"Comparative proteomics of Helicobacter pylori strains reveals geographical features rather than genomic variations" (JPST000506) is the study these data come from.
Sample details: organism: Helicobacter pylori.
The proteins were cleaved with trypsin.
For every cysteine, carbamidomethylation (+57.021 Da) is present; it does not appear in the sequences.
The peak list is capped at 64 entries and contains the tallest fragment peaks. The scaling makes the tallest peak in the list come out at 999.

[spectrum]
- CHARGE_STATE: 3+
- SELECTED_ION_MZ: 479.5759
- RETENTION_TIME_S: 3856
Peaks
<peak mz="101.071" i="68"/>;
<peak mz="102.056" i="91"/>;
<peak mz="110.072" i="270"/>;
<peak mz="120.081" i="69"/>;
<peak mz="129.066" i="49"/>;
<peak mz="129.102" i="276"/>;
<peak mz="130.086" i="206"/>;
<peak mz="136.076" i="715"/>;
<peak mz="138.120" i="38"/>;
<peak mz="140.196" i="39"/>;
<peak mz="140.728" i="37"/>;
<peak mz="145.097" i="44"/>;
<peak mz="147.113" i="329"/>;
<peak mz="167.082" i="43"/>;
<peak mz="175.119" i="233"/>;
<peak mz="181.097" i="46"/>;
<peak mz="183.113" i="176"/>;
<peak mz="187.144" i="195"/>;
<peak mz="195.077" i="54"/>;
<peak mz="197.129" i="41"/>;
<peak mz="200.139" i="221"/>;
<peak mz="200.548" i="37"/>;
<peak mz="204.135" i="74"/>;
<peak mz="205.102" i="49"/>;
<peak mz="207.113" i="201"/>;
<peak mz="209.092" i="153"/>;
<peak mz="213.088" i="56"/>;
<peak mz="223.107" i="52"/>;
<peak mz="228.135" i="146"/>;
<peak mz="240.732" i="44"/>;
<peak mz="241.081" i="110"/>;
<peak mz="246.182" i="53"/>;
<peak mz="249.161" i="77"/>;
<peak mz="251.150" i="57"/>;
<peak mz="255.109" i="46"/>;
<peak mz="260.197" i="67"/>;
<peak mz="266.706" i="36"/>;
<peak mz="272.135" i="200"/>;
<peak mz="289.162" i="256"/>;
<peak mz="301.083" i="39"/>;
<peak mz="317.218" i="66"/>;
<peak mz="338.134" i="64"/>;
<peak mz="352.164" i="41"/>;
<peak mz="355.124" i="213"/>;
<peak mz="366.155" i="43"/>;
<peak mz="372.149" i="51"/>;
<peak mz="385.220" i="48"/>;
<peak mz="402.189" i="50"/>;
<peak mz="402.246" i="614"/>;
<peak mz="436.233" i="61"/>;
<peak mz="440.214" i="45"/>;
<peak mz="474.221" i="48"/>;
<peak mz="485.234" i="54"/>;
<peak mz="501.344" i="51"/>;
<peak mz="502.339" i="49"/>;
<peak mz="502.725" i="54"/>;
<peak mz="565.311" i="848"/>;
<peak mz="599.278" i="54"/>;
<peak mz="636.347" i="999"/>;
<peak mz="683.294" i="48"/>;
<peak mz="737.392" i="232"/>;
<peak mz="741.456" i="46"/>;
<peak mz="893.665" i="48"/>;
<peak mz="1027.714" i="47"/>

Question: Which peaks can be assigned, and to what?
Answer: 101.071 = a1, 102.056 = imm E, 136.076 = imm Y, 175.119 = y1, 200.139 = NL-28 internal, 228.135 = NL internal, 241.081 = b2-17, 272.135 = y2-17, 289.162 = y2, 355.124 = b3-17, 372.149 = b3, 385.220 = y3-17, 402.246 = y3, 485.234 = b4, 565.311 = y4, 599.278 = b5, 636.347 = y5, 683.294 = b6-17, 737.392 = y6

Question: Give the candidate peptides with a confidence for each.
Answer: QENLNTTAYINR
Certainty: 0.99
Other contenders: nothing close

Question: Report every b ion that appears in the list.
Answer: b3, b4 and b5.

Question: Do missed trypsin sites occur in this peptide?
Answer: None.

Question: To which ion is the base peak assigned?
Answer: m/z 636.347 is assigned as y5, that is, the last 5 residues (AYINR), charge 1+.

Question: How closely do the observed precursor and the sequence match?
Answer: Taking 479.5758 as the calculated m/z, the error equals +0.2 ppm.